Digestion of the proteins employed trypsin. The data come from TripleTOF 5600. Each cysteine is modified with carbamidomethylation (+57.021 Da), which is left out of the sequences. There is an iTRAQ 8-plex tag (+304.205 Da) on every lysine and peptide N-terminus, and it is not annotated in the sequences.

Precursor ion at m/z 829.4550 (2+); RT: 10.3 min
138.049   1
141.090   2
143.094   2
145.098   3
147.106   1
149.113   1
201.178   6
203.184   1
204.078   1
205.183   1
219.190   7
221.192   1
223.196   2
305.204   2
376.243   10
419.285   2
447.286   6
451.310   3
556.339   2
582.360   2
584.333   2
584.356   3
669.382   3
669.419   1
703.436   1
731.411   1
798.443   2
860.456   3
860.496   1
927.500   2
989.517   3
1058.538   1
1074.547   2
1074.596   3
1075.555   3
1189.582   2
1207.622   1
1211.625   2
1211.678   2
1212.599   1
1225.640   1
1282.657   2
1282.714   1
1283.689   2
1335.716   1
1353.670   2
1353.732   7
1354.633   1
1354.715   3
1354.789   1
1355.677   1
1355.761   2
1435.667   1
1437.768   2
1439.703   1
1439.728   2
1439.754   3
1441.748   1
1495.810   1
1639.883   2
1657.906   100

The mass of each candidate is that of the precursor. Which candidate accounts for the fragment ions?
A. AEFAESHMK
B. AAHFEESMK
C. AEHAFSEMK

The answer is AAHFEESMK, option B. Matched fragment ions of the b and y series: 4 for A, 13 for B and 6 for C.

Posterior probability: 0.99
Peak assignments: 376.243 = b_1, 419.285 = a_2, 447.286 = b_2, 451.310 = y_1, 582.360 = y_2, 584.356 = b_3, 669.382 = y_3, 731.411 = b_4, 798.443 = y_4, 860.456 = b_5, 989.517 = b_6, 1058.538 = b_7-H2O, 1074.547 = y_6, 1075.555 = y_6 13C, 1189.582 = b_8-H2O, 1211.625 = y_7, 1282.657 = y_8